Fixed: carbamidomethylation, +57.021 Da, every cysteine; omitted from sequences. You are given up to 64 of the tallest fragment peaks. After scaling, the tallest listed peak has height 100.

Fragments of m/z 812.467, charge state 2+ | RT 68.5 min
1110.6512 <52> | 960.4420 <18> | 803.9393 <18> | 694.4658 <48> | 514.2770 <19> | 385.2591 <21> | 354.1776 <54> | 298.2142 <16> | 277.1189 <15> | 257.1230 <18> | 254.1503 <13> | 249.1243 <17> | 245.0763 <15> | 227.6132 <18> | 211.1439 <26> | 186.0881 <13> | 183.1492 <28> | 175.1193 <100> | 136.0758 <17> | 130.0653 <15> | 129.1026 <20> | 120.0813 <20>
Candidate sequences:
#1 ANATRPEIEQILIR, probability 90%
Mods: none; Molecular formula: C70H122N22O22; Bond coverage: 4 of 13; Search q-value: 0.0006; Protein: Glutamate synthase [NADPH] large chain (Pden_0488, A1AZA6); Position in protein: 156-169; Species: Paracoccus denitrificans; Residues whose order the peaks leave open: A1-N2, T4-R5, P6-I13
Peak identities: y1+ 175.1193 | y9+ 1110.6512 | b5+ 514.2770 | precursor-NH3++ 803.9393 | b3+ 257.1230 | b2+ 186.0881

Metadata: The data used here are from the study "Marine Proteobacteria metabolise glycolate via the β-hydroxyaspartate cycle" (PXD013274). The material is from Paracoccus denitrificans PD1222. Recorded for this sample: strain: PD1222; material: cells; time: mid-exponential phase; extract: SDS lysate, tryptic peptides (SP3). The peptides result from digestion with trypsin. MS instrument: Q Exactive.